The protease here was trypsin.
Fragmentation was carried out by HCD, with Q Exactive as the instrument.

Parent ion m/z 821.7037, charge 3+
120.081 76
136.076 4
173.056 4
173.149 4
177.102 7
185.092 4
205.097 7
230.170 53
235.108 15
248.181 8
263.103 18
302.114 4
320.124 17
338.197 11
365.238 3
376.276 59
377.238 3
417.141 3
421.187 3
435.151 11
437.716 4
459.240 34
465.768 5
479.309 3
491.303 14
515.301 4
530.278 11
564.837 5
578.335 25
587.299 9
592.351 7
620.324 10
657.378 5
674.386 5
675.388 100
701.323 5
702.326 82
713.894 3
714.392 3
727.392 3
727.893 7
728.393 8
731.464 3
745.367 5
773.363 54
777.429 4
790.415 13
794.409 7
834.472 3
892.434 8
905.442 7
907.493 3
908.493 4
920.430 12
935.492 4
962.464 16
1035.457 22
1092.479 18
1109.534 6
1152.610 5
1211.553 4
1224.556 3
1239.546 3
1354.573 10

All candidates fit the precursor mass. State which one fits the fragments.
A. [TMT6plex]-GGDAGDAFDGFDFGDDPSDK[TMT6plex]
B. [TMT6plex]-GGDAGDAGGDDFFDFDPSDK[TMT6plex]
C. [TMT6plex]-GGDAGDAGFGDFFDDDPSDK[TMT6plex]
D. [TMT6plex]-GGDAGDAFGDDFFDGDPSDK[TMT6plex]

It's A: [TMT6plex]-GGDAGDAFDGFDFGDDPSDK[TMT6plex]. Count the b and y ions that match: 20 for A, 11 for B, 12 for C and 16 for D.

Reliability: near certain, 99%
Fragment annotation: y1 at 376.276, y2 at 491.303, y3 at 578.335, y4 at 675.388, y4++ at 338.197, y5 at 790.415, y6 at 905.442, y7 at 962.464, y8 at 1109.534, y9 at 1224.556, b3 at 459.240, b4 at 530.278, b5 at 587.299, b6 at 702.326, b7 at 773.363, b8 at 920.430, b9 at 1035.457, b10 at 1092.479, b11 at 1239.546, b12 at 1354.573, y4-H2O at 657.378, a7 at 745.367, a8 at 892.434, a11 at 1211.553, GD internal at 173.056, GF-CO internal at 177.102, PS internal at 185.092, GF internal at 205.097, FD-CO internal at 235.108, FD internal at 263.103, FDG internal at 320.124, DGFD internal at 435.151, immonium F at 120.081, whole tag at 230.170